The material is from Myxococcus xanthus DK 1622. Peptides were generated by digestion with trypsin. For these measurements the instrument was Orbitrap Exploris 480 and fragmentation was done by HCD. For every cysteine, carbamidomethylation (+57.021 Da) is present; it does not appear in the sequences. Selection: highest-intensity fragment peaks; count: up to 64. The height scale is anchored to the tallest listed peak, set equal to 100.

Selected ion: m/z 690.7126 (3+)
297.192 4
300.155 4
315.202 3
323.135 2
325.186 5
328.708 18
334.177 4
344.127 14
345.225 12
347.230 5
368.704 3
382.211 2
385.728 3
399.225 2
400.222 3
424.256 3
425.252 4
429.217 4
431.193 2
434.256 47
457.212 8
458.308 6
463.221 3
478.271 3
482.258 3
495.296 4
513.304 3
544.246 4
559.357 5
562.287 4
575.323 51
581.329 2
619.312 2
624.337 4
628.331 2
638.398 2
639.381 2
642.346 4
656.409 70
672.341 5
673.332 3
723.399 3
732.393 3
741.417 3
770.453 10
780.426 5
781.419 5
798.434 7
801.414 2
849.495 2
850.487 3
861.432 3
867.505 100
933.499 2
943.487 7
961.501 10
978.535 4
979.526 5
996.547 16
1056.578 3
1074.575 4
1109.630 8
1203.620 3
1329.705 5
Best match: AASIGLEVGYLEPNPTIGLR - 99%
Modifications: none
Formula: C93H152N24O29
Organism: Myxococcus xanthus
Precursor neutral mass: 2069.116 Da
Order taken from the database: A1-G5, G18-R20
Marked peaks:
297.192 4 n/a
300.155 4 internal GLE
315.202 3 n/a
323.135 2 n/a
325.186 5 b4-18
328.708 18 y6^2
334.177 4 internal GYL
344.127 14 n/a
345.225 12 y3
347.230 5 n/a
368.704 3 n/a
382.211 2 b5-18
385.728 3 y7^2
399.225 2 internal GLEV
400.222 3 b5
424.256 3 n/a
425.252 4 y8-18^2
429.217 4 n/a
431.193 2 n/a
434.256 47 y8^2
457.212 8 n/a
458.308 6 y4
463.221 3 internal GYLE
478.271 3 n/a
482.258 3 n/a
495.296 4 b6-18
513.304 3 b6
544.246 4 n/a
559.357 5 y5
562.287 4 n/a
575.323 51 n/a
581.329 2 n/a
619.312 2 n/a
624.337 4 b7-18
628.331 2 n/a
638.398 2 y6-18
639.381 2 y6-17
642.346 4 b7
656.409 70 y6
672.341 5 n/a
673.332 3 n/a
723.399 3 b8-18
732.393 3 n/a
741.417 3 b8
770.453 10 y7
780.426 5 b9-18
781.419 5 n/a
798.434 7 b9
801.414 2 n/a
849.495 2 y8-18
850.487 3 n/a
861.432 3 n/a
867.505 100 y8
933.499 2 a10
943.487 7 b10-18
961.501 10 b10
978.535 4 y9-18
979.526 5 y9-17
996.547 16 y9
1056.578 3 b11-18
1074.575 4 b11
1109.630 8 y10
1203.620 3 b12
1329.705 5 y12